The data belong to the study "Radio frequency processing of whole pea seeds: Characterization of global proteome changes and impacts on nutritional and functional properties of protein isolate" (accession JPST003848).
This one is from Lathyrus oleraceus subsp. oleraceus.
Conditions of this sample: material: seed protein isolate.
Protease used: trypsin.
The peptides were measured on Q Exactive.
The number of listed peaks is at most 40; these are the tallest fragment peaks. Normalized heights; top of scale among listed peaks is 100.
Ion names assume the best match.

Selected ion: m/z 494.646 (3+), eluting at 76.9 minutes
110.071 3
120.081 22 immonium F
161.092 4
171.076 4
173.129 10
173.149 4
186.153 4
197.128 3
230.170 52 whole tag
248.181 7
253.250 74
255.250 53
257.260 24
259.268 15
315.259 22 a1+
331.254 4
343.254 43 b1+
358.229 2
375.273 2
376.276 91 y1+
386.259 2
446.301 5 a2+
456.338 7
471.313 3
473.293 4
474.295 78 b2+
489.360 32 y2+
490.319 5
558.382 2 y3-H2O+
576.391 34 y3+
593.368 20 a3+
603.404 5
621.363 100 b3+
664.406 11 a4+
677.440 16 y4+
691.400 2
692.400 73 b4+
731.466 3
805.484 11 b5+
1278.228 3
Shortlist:
  [TMT6plex]-IMFALTSIK[TMT6plex] (prob. 0.99)
Modified residues: a TMT 6/10/11-plex tag on the N-terminus and a TMT 6/10/11-plex tag on K9
Chemical formula: C64[13C]8H122N12[15N]2O16S
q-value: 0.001
Taxon: Pisum sativum
Precursor neutral mass: 1480.916 Da
Order taken from the database: none